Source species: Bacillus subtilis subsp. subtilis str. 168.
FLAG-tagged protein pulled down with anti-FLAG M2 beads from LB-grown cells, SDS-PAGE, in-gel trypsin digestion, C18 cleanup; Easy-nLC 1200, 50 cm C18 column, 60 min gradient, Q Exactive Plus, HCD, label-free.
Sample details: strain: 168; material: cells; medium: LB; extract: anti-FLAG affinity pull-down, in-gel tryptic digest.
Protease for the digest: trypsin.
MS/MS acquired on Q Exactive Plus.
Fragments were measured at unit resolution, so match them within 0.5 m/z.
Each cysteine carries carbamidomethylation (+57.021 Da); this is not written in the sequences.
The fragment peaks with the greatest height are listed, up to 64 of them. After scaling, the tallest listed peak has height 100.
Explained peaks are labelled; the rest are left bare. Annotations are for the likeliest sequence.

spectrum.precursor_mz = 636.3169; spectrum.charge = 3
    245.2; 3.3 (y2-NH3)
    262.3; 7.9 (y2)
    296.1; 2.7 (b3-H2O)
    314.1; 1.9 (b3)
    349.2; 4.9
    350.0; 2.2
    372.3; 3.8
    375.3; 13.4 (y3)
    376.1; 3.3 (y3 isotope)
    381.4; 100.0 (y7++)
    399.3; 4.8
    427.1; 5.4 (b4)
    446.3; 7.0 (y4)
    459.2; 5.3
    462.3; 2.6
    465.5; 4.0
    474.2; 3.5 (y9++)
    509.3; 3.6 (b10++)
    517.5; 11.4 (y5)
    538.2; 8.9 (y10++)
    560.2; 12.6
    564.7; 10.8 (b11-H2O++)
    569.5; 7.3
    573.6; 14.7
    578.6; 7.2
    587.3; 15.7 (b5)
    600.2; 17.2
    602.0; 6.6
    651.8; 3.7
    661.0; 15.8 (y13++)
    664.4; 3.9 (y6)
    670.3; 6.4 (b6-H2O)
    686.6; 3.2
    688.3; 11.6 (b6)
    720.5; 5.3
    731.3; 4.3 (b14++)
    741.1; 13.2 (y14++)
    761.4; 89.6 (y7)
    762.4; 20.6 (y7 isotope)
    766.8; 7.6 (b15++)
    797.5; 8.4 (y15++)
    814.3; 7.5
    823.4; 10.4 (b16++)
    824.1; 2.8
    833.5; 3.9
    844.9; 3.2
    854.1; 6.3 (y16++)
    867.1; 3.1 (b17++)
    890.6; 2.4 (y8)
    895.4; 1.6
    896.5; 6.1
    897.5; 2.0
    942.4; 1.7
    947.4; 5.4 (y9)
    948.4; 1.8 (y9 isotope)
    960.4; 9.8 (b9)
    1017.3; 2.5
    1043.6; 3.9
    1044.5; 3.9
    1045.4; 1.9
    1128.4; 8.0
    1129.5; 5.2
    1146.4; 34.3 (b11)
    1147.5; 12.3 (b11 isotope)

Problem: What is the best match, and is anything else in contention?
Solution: VTILCTGSQGEPM(ox)AALSR
Estimated probability: 99%
Close rivals: nothing close

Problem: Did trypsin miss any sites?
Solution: No missed cleavages.

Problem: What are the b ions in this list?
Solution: b3, b4, b5, b6, b9, b10, b11, b14, b15, b16 and b17.

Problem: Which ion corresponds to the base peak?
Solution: m/z 381.4 corresponds to y7++, i.e. the last 7 residues (PMAALSR), charge 2+.